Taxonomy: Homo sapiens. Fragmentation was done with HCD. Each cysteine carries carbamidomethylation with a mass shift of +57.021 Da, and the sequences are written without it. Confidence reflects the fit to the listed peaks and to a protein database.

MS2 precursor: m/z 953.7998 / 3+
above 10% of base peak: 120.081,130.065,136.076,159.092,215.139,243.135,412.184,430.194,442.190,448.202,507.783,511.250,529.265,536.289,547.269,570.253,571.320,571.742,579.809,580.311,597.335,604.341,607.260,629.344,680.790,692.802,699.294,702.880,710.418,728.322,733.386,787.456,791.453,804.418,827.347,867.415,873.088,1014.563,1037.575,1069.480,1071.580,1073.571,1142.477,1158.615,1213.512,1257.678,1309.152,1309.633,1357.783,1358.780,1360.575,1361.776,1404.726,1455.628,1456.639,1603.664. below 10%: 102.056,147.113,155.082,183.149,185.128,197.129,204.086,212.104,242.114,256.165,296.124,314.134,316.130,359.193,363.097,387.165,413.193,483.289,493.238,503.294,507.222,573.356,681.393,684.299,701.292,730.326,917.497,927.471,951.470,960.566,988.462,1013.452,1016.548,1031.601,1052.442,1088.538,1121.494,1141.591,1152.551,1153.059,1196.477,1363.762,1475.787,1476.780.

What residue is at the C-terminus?
Asparagine, i.e. N.

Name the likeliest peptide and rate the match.
ELPSEQQEQWEAFVSGPLAETNKKN
Confidence: 99%

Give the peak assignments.
1158.62 → y11
120.08 → F immonium
1071.58 → y10
215.14 → a2
1014.56 → y9
507.78 → y9^2+
804.42 → y7
873.09 → y23^3+
1257.68 → y12
733.39 → y6
604.34 → y5
536.29 → y10^2+
159.09 → W immonium
580.31 → y11^2+ iso1
579.81 → y11^2+
442.19 → int(PSEQ)
243.14 → b2
570.25 → int(PSEQQ)
1069.48 → b9
1456.64 → b12 iso1
1455.63 → b12
629.34 → y12^2+
699.29 → int(PSEQQE)
702.88 → y13^2+
316.13 → int(WE)
1476.78 → y14 iso1
1475.79 → y14
951.47 → y17-17^2+
1088.54 → y19^2+
917.50 → y8
102.06 → a1
296.12 → int(PSE-18)
185.13 → int(LA)
314.13 → int(PSE)
242.11 → int(SGP)
1052.44 → b9-17
155.08 → int(GP)
503.29 → y4
1141.59 → y11-17
387.17 → int(WEA)